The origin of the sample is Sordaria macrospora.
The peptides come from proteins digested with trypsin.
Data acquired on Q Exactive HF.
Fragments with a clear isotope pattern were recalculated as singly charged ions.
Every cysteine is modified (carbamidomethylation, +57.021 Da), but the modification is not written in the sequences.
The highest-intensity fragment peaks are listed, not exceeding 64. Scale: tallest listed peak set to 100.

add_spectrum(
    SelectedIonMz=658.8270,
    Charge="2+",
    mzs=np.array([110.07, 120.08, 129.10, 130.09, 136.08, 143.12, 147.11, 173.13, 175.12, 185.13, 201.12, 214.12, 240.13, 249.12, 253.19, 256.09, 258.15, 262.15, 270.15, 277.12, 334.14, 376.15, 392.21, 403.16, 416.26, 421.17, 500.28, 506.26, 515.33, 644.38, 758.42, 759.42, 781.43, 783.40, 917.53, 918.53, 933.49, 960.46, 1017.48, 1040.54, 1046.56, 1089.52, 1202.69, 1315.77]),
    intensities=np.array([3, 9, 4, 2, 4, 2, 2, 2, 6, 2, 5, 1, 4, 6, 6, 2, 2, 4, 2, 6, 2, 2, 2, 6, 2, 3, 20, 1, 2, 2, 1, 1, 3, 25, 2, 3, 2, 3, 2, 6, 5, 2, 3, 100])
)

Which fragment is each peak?
175.12 y1
500.28 y4
783.40 y7
392.21 y7 2+
1040.54 y10
277.12 b2
334.14 b3
421.17 b4
403.16 b4-H2O
249.12 a2
240.13 int. GSI-H2O
258.15 int. GSI
120.08 imm(F)

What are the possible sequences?
FEGSIPADPVER, 0.99

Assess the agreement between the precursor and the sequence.
From the calculated m/z, 658.8277, an error of -1.0 ppm follows.

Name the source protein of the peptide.
Linoleate diol synthase (SMACR_09193, A0A8S9A3N1), residues 468 to 479 (not unique: other genes encoding it, 1).

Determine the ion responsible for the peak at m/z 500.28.
The signal at m/z 500.28 is annotated y4: the last 4 residues (PVER), charge 1+.